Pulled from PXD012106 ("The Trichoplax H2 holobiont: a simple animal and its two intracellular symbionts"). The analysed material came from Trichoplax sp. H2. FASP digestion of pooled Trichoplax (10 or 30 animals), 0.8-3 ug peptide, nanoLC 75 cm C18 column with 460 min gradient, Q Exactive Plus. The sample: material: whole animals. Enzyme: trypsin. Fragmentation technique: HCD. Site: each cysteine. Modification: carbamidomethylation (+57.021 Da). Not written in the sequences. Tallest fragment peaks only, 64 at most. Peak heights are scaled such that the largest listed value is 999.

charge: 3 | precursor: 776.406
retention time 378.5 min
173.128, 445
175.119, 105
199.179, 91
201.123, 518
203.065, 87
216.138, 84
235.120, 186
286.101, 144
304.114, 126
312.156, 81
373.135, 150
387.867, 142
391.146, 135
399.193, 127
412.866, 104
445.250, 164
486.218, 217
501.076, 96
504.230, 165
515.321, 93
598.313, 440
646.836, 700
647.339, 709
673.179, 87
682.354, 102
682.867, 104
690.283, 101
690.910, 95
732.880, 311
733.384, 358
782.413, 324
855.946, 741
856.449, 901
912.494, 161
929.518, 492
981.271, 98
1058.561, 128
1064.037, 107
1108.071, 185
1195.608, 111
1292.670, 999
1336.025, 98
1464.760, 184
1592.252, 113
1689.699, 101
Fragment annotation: 175.119 is y1 +R, 445.250 is y4 +GVN, 929.518 is y10, 1058.561 is y11 +E, 1195.608 is y12 +H, 598.313 is y12 2+, 1292.670 is y13 +P, 646.836 is y13 2+, 682.354 is y14 2+ +A, 1464.760 is y15 +T, 732.880 is y15 2+, 782.413 is y16 2+ +V, 855.946 is y17 2+ +F, 912.494 is y18 2+ +I, 1064.037 is y21 2+ +SDT, 201.123 is b2 +IS, 504.230 is b5 +SDT, 486.218 is b5-H2O, 173.128 is a2, 203.065 is internal-SD, 235.120 is internal-PH, 286.101 is internal-SDT-H2O, 304.114 is internal-SDT, 391.146 is internal-SSDT, 647.339 is y13 2+ isotope, 733.384 is y15 2+ isotope, 856.449 is y17 2+ isotope
Best hit: ISSDTIFVTAPHEGSGGIIGVNR
ID confidence: confident, 99%
Monoisotopic mass: 2326.1917 Da; Bonds covered: 12 of 22; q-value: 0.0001; Protein match: Clathrin heavy chain (TRIADDRAFT_51044, B3SAN9); Protein positions: 300-322